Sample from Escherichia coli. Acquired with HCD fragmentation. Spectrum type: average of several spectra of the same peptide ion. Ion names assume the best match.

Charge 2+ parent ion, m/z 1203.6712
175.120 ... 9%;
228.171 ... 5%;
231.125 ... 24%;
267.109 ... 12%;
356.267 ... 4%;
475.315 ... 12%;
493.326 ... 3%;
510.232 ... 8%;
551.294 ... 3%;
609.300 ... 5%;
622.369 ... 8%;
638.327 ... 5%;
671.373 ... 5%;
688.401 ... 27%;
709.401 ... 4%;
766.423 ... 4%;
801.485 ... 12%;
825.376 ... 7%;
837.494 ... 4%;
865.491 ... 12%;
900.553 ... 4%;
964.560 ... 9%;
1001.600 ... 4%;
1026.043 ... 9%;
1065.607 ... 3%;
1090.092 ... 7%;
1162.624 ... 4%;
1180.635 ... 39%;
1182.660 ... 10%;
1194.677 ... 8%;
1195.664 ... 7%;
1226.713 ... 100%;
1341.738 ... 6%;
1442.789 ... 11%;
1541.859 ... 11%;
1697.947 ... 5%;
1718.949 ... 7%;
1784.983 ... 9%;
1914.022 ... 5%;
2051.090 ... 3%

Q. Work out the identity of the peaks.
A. y1 +R at 175.120, y6 at 688.401, y7 +L at 801.485, y8 +V at 900.553, y9 +T at 1001.600, y11 +PQ at 1226.713, y12 +D at 1341.738, y12++ at 671.373, y13 +T at 1442.789, y14 +V at 1541.859, y16 +GV at 1697.947, y17 +S at 1784.983, y18 +E at 1914.022, y19 +H at 2051.090, y19++ at 1026.043, y20++ +K at 1090.092, b2 +VK at 228.171, b3 +K at 356.267, b4 +H at 493.326, b5 +E at 622.369, b6 +S at 709.401, b7 +G at 766.423, b8 +V at 865.491, b9 +V at 964.560, b10 +T at 1065.607, b11 +D at 1180.635, b16 at 1718.949, b4-H2O at 475.315, b11-H2O at 1162.624, a8 at 837.494, parent-H2O++ at 1194.677, int HE at 267.109

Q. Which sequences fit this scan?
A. VKKHESGVVTDPQTVLPTTTLR
How sure: confident